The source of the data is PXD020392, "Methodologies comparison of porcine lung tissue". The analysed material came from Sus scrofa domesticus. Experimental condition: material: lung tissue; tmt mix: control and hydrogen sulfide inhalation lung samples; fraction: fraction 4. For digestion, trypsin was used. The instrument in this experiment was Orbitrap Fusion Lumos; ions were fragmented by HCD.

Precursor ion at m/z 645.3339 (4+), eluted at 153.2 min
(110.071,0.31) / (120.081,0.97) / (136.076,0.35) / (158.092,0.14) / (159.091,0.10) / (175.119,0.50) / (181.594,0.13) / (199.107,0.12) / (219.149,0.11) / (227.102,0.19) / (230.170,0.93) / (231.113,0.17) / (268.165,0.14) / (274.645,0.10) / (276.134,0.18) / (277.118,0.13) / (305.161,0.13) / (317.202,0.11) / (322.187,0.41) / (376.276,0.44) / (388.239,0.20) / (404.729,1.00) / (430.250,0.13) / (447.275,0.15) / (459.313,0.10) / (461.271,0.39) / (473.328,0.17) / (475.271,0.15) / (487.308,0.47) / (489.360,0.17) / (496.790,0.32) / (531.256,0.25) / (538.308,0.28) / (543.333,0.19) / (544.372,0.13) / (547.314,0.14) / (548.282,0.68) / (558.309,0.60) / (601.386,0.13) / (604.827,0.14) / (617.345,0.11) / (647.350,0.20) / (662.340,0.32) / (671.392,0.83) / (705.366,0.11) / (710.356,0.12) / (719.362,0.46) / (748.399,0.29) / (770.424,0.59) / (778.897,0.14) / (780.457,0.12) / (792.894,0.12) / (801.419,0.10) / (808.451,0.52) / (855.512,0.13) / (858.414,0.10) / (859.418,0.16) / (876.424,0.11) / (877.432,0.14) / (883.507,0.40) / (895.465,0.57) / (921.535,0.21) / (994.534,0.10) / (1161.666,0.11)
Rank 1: [TMT6plex]-AELQHIATN[Deamidated]DNFVFTVPEFR
Confidence: fairly confident
Mods: a TMT 6/10/11-plex tag on the N-terminus and deamidation on N9 | Share of listed intensity explained: 65% | Backbone bonds with an ion: 17 of 19 | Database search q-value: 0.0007 | Observed mass: 2577.306 Da
Marked peaks:
110.07	immonium H
120.08	immonium F
158.09	y1-17
175.12	y1
199.11	internal PE-28
227.10	internal PE
230.17	intact tag
274.65	y4^2
277.12	internal EF
305.16	y2-17
322.19	y2
404.73	b5^2
430.25	b2
461.27	b6^2
496.79	b7^2
531.26	y4-17
538.31	b8-18^2
543.33	b3
547.31	b8^2
548.28	y4
604.83	b9^2
647.35	y5
662.34	b10^2
671.39	b4
710.36	b11-18^2
719.36	b11^2
748.40	y6
780.46	a5
792.89	b12^2
808.45	b5
877.43	y15-17^2
895.47	y7
921.54	b6
994.53	y8